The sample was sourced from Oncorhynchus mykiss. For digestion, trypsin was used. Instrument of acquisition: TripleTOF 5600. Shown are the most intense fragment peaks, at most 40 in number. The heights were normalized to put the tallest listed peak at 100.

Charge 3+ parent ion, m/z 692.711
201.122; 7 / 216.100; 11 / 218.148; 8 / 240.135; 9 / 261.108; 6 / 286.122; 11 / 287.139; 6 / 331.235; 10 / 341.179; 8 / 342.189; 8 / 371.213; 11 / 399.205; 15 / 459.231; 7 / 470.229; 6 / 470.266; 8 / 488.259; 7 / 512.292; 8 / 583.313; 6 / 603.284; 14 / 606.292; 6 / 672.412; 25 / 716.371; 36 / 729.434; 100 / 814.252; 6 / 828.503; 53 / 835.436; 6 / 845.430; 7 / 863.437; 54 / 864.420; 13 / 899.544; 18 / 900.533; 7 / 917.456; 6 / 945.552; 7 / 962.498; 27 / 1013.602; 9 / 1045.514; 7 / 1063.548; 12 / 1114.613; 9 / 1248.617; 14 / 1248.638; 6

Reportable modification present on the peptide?
No, there is none to report.

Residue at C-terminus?
K = lysine.

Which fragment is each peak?
y2 +AK 218.148; y3 +I 331.235; y6 +PML 672.412; y7 +G 729.434; y8 +V 828.503; y9 +A 899.544; y11 +TN 1114.613; b4 488.259; b5 +D 603.284; b6 +L 716.371; b7 +F 863.437; b8 +V 962.498; b9 +T 1063.548; b11 +NA 1248.638; y2-NH3 201.122; b2-H2O 240.135; b7-H2O 845.430; a7 835.436; int(TN) 216.100; int(GPM) 286.122; int(GPML) 399.205; int(MVDL) 459.231

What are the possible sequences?
1) KEMVDLFVTNAVGPMLIAK, secure, 99%